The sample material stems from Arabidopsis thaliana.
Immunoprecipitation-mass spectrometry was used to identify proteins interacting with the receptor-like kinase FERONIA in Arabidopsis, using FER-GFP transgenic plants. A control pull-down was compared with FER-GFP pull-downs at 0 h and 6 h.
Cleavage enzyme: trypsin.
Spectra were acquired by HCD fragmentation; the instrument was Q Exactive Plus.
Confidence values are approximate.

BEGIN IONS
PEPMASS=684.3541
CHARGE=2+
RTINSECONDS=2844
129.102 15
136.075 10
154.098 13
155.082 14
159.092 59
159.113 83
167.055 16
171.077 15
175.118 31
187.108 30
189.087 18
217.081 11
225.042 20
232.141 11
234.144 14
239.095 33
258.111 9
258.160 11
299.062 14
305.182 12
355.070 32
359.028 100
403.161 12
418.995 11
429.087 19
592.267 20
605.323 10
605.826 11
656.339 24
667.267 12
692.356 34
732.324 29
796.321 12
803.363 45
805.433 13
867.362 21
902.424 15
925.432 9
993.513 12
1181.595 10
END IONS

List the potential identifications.
SVTSSTISSNVASK
Conf.: confident, 99%

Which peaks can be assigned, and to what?
234.144: y2+ | 305.182: y3+ | 605.323: y6+ | 692.356: y7+ | 805.433: y8+ | 993.513: y10+ | 1181.595: y12+ | 187.108: b2+ | 129.102: y1-H2O+ | 159.113: a2+

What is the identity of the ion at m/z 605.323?
m/z 605.323 is assigned as y6+, that is, the last 6 residues (SNVASK), charge 1+.